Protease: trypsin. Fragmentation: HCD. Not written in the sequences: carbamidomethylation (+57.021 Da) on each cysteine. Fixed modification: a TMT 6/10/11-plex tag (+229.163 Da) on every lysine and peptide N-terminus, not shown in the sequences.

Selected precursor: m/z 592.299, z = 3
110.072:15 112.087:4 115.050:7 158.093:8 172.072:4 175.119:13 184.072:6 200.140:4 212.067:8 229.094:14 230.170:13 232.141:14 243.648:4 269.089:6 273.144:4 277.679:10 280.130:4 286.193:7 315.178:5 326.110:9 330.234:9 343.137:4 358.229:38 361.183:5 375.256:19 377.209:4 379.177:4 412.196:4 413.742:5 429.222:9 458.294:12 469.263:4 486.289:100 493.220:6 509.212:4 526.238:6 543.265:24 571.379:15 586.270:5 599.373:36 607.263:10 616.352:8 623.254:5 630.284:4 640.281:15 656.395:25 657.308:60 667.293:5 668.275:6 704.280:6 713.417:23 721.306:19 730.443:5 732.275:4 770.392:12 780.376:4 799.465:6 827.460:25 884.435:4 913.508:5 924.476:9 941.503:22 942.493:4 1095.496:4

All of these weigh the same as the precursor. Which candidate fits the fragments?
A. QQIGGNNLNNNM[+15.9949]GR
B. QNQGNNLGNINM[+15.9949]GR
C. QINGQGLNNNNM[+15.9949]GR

Answer: A
Counting the matched b and y ions gives 13 for A, 5 for B and 8 for C.

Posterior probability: 0.99
Fragment assignments: R-NH3 immonium at 112.087, int. GG at 115.050, y1-NH3 at 158.093, int. GN at 172.072, y1 at 175.119, int. NN at 229.094, tag ion at 230.170, y2 at 232.141, y3-CH4SO at 315.178, a1 at 330.234, int. NNN at 343.137, b1 at 358.229, y3 at 379.177, y4-CH4SO at 429.222, a2 at 458.294, b2-NH3 at 469.263, b2 at 486.289, y4 at 493.220, y5-CH4SO at 543.265, a3 at 571.379, b3 at 599.373, y5 at 607.263, b4 at 656.395, y6-CH4SO at 657.308, y6-NH3 at 704.280, b5 at 713.417, y6 at 721.306, y7-CH4SO at 770.392, a6 at 799.465, b6 at 827.460, y8-CH4SO at 884.435, a7 at 913.508, b7-NH3 at 924.476, b7 at 941.503